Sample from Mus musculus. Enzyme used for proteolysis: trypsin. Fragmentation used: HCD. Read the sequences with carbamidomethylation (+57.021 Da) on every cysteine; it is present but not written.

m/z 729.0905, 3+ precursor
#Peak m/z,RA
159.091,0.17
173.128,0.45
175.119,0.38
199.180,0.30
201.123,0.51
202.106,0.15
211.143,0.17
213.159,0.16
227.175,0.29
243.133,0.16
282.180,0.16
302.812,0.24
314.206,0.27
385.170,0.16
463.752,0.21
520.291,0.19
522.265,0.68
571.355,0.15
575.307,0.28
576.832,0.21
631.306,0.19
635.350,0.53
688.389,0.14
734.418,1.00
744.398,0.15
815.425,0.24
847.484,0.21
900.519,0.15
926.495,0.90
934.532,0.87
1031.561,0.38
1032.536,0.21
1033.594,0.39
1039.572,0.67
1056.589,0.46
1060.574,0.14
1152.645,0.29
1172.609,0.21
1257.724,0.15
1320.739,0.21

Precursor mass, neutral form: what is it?
2184.250 Da, where the mass equals 3 times (m/z − 1.00728).

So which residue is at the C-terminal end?
That is arginine (R).

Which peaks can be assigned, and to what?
{"175.119": "y1 +R", "522.265": "y4 +PYS", "635.350": "y5 +I", "734.418": "y6 +V", "934.532": "y8 +SI", "1033.594": "y9 +V", "571.355": "b5", "926.495": "b8 +PEE", "463.752": "b8^2", "1039.572": "b9 +I", "520.291": "b9^2", "1152.645": "b10 +L", "576.832": "b10^2", "1320.739": "b12-18", "173.128": "internal LS-28", "199.180": "internal LL-28", "201.123": "internal LS", "211.143": "internal IP", "213.159": "internal LV", "227.175": "internal LL", "243.133": "internal EI", "314.206": "internal LLS"}

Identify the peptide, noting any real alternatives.
RTLLSPEEILVSIVIPYSR (secure, 99%)

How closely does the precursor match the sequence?
By calculation the m/z is 729.0912, which means an error of -1.0 ppm.